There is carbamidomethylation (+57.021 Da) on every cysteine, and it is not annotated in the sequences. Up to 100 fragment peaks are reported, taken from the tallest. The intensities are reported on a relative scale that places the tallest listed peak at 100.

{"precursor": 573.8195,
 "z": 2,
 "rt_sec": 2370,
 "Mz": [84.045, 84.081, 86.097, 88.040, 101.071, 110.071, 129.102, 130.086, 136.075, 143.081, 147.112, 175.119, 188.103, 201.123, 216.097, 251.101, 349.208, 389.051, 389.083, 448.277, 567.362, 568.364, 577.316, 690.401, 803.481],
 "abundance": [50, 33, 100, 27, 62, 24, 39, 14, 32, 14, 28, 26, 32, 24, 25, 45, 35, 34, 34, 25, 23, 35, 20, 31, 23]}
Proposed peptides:
1. NTQLLEVTTK - 99%
Modified residues: none; Molecular formula: C49H87N13O18; Monoisotopic mass: 1145.6292 Da; Mass error: -4.1 ppm; Matched intensity: 62%; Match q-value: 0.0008; Protein: Phospholipid-transporting ATPase (ATP11A, A0A3Q1M9T8); Position in protein: 708-717; Protein's organism: Bos taurus; Order not fixed by the main ion series: N1-T2
Fragment ions: 84.045 (imm E-H2O) | 84.081 (imm K-NH3) | 86.097 (imm L/I) | 101.071 (imm Q) | 129.102 (y1-H2O) | 130.086 (y1-NH3) | 147.112 (y1) | 188.103 (a2) | 216.097 (b2) | 349.208 (y3) | 448.277 (y4) | 577.316 (y5) | 690.401 (y6) | 803.481 (y7)

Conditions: The sample comes from Bos taurus. Conditions of this sample: strain: TBL20 (BL20 infected with Theileria annulata Hissar); material: extracellular vesicles from culture supernatant; treatment: Theileria annulata infection; time: 12 hours conditioning; medium: RPMI with 20% EV-depleted fetal calf serum; extract: ultracentrifugation EV pellet, tryptic digest. The peptides come from proteins digested with trypsin. The spectra were recorded on Q Exactive.